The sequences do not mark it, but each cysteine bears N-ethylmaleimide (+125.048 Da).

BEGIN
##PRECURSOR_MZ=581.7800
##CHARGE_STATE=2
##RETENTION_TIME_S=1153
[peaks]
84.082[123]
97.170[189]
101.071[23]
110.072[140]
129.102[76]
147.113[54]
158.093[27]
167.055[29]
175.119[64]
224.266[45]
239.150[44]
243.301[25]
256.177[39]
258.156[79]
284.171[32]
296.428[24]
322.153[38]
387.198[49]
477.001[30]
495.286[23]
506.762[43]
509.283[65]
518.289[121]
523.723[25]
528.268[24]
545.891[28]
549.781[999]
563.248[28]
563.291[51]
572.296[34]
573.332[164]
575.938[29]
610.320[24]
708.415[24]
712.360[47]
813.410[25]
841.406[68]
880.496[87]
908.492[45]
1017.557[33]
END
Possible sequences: {"TREPVEEM(+15.99)R": "90%"}
Formula: C46H79N15O18S
Calculated mass: 1161.5448 Da
Source protein: RH72958p (Dmel\CG2076, Q9VZ34)
Protein's organism: Drosophila melanogaster
Order not shown by the fragments: T1-R2, P4-E6
What each peak is: precursor-CH4SO 2+ 549.781, b2 258.156, b7 841.406, y1 175.119, b3 387.198, b6 712.360, y2 322.153, y1-NH3 158.093, a7 813.410

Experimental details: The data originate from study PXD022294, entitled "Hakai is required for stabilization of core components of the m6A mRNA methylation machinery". The sample was obtained from Drosophila melanogaster. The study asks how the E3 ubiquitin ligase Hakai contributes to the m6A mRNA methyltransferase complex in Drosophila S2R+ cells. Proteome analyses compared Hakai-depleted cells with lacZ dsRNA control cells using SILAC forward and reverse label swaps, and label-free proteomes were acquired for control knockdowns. Experimental condition: strain: S2R+; material: cells; genotype: control knockdown (lacZ dsRNA). The digesting enzyme was trypsin. Instrument: Q Exactive Plus, HCD.